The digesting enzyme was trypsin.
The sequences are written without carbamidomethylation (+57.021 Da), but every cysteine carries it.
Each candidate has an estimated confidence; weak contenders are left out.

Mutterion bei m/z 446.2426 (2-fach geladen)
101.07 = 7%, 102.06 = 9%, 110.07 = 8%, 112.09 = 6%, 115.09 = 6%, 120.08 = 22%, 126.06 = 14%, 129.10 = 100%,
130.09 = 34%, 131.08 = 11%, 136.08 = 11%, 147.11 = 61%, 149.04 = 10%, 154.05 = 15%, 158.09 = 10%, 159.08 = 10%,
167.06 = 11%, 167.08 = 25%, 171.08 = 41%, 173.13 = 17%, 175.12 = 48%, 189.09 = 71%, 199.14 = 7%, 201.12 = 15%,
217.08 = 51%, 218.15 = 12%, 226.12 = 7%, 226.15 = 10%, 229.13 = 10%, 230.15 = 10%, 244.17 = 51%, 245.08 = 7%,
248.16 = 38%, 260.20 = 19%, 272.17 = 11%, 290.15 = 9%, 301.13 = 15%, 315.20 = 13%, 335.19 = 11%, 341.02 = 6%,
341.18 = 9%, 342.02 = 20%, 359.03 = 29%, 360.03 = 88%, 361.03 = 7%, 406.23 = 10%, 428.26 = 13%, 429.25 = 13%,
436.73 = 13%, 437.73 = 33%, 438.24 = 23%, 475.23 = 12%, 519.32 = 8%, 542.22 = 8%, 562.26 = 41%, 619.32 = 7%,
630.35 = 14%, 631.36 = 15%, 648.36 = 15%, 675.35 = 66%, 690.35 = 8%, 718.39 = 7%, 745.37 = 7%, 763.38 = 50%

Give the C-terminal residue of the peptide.
K (lysine).

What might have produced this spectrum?
KDELASTK - very strong

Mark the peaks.
immonium E: 102.06
y1-H2O: 129.10
y1-NH3: 130.09
y1: 147.11
b2-H2O: 226.12
y2-H2O: 230.15
y2: 248.16
y3: 335.19
y4: 406.23
p-NH3++: 437.73
y5: 519.32
y6-H2O: 630.35
y6: 648.36
b7: 745.37
y7: 763.38

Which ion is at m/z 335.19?
The signal at m/z 335.19 is annotated y3: the last 3 residues (STK), charge 1+.